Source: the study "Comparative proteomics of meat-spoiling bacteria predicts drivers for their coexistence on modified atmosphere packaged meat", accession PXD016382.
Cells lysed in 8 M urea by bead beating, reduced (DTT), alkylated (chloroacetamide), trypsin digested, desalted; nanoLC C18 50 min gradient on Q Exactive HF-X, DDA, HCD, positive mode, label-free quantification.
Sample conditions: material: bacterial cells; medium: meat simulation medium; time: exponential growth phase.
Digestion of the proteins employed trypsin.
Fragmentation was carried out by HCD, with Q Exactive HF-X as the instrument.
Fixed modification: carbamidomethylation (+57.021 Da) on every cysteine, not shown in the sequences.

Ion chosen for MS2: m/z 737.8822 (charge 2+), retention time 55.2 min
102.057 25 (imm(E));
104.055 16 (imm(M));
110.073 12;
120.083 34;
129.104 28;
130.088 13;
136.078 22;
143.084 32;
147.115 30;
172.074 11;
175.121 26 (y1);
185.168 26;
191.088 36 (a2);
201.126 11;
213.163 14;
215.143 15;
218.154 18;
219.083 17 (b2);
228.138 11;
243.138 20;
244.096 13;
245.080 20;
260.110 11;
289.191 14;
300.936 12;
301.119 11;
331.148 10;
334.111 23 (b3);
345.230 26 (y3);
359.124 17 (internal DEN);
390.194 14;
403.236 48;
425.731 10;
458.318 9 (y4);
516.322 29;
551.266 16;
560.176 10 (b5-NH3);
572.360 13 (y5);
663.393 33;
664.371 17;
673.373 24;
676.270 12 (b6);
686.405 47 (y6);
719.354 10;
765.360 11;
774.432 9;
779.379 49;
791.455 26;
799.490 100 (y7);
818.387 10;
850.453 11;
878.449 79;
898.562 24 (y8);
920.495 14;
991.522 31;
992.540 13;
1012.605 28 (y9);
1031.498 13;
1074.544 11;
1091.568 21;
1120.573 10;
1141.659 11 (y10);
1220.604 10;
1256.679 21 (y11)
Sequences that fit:
1. SMDENVLNNLGIR, 99%
Mods: none
Intensity explained: 34%
Taxon: Brochothrix thermosphacta
Precursor neutral mass: 1473.750 Da
Stretches of unproven order: S1-M2, G11-I12